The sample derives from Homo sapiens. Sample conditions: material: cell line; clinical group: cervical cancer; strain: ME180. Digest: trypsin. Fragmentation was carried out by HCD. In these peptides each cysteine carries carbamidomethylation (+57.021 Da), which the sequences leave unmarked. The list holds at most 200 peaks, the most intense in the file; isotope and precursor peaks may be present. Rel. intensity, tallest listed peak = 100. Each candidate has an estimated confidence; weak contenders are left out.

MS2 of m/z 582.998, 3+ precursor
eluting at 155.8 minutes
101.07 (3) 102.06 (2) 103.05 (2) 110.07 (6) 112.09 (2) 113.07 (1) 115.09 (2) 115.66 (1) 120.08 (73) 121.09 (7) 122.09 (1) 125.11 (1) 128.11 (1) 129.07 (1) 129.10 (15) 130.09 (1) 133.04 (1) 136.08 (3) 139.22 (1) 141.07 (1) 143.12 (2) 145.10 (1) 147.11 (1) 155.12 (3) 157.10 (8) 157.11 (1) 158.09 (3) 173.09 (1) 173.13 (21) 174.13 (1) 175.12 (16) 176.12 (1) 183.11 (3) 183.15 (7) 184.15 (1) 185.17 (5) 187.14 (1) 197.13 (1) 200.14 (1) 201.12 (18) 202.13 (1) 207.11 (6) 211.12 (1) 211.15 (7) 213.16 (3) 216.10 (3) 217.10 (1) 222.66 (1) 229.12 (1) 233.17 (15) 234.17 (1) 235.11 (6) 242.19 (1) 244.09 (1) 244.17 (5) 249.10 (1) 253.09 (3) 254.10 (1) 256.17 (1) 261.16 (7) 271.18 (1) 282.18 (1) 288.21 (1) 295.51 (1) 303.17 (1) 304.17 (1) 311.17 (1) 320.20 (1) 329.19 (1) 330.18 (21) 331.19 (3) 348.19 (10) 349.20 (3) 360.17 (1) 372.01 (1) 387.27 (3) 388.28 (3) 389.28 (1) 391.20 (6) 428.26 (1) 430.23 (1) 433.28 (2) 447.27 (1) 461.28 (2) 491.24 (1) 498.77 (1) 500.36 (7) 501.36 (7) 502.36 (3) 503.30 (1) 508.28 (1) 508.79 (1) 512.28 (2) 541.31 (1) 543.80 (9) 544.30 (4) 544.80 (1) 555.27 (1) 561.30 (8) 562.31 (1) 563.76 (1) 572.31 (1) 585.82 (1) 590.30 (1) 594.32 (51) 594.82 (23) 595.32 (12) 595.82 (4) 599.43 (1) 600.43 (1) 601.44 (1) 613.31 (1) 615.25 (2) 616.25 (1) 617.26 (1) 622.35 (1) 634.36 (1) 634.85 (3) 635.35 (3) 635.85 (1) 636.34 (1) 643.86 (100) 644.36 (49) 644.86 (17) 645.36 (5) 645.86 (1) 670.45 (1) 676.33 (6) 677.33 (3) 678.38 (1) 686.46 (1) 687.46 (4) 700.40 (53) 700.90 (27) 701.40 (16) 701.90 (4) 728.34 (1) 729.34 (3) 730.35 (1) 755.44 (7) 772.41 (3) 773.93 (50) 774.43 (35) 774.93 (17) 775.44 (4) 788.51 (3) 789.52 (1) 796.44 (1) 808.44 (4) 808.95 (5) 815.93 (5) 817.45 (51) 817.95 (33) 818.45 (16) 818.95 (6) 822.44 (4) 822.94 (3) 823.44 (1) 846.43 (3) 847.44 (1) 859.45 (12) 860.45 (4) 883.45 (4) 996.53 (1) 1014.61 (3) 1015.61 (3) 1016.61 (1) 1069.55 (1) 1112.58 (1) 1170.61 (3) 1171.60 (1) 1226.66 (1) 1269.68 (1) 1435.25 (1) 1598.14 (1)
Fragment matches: y1+ (175.12); y4+ (491.24); y8+ (859.45); y8++ (430.23); y9++ (508.28); y10++ (543.80); y11++ (594.32); y12++ (643.86); y13++ (700.40); y14++ (773.93); y15++ (817.45); b2+ (201.12); b3+ (348.19); b4+ (461.28); y1-H2O+ (157.11); y1-NH3+ (158.09); y3-NH3+ (360.17); y11-NH3+ (1170.61); y12-NH3+ (1269.68); y12-H2O++ (634.85); y15-H2O++ (808.44); b2-H2O+ (183.11); b3-H2O+ (330.18); a2+ (173.13); a3+ (320.20); a4+ (433.28); internal TA-CO (145.10); internal TA (173.09); internal LV-CO (185.17); internal SF-CO (207.11); internal LV (213.16); internal SF-H2O (217.10); internal FL-CO (233.17); internal SF (235.11); internal FL (261.16); internal VTAR (428.26); imm R-NH3 (112.09); imm F (120.08); imm F isotope (121.09); imm F 2nd isotope (122.09); a2+ isotope (174.13); y1+ isotope (176.12); b2+ isotope (202.13); internal FL-CO isotope (234.17); b3-H2O+ isotope (331.19); b3+ isotope (349.20); y10++ isotope (544.30); y10++ 2nd isotope (544.80); y11++ isotope (594.82); y11++ 2nd isotope (595.32); y11++ 3rd isotope (595.82); y12-H2O++ isotope (635.35); y12-H2O++ 2nd isotope (635.85); y12++ isotope (644.36); y12++ 2nd isotope (644.86); y12++ 3rd isotope (645.36); y13++ isotope (700.90); y13++ 2nd isotope (701.40); y13++ 3rd isotope (701.90); y14++ isotope (774.43); y14++ 2nd isotope (774.93); y14++ 3rd isotope (775.44); y15-H2O++ isotope (808.95); y15++ isotope (817.95); y15++ 2nd isotope (818.45); y15++ 3rd isotope (818.95); y8+ isotope (860.45)
Putative peptide: LSFLVTARPTAVNMAR - 99%
Modifications: none
Formula: C77H131N23O21S
Share of listed intensity explained: 79%
Observed mass: 1745.972 Da